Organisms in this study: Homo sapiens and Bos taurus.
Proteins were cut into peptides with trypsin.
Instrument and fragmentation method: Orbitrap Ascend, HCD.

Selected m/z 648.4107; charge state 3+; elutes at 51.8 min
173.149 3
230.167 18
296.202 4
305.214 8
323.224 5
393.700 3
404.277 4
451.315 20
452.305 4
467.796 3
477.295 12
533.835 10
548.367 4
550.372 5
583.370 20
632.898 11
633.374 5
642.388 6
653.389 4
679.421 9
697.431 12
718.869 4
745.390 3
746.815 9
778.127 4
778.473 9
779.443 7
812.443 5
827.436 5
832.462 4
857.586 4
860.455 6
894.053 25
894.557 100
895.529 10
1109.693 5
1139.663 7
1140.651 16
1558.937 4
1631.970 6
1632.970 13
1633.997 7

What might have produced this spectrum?
[+304.2071]-K[+304.2071]SELVVEVK[+304.2071] (99%)

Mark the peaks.
ion	m/z
b5++	583.370
y1	451.315
b3++	477.295
b6++	632.898
b4++	533.835
y3	679.421
tag ion	305.214

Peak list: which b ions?
b3, b4, b5 and b6.